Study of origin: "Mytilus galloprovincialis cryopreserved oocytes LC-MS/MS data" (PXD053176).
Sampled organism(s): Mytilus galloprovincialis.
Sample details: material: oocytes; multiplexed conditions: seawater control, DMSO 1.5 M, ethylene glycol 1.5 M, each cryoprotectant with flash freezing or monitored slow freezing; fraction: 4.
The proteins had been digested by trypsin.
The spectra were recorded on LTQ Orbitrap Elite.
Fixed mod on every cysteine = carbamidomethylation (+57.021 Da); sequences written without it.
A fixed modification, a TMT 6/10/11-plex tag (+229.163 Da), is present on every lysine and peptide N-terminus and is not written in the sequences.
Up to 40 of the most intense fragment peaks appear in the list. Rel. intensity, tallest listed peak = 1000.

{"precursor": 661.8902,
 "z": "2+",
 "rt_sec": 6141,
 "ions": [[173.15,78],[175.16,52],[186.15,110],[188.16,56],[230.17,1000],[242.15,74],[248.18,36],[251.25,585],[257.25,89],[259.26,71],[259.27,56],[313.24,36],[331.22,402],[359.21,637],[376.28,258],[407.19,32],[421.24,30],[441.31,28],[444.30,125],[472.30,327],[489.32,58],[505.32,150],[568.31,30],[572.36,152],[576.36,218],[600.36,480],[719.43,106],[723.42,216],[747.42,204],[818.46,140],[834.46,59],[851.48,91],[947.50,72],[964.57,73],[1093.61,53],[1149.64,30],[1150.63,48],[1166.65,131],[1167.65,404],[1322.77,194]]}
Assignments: 376.28 -> y1; 505.32 -> y2; 576.36 -> y3; 723.42 -> y4; 851.48 -> y5; 964.57 -> y6; 359.21 -> b1; 472.30 -> b2; 600.36 -> b3; 747.42 -> b4; 818.46 -> b5; 947.50 -> b6; 834.46 -> y5-NH3; 331.22 -> a1; 444.30 -> a2; 572.36 -> a3; 719.43 -> a4; 1322.77 -> parent; 242.15 -> LQ internal; 230.17 -> cleaved tag
ID: ELQFAEK
Confidence in the match: 99%
Modified residues: only the fixed ones | Molecular formula: C55[13C]8H101N11[15N]2O17 | Calculated monoisotopic mass: 1321.7647 Da | Error: +0.8 ppm | Matched intensity: 71% | Protein: Uncharacterized protein (MGAL_10B083541, A0A8B6H0J3) | Position in protein: 376-382 | Cleavage: one end was not made by the enzyme | Stretches of unproven order: none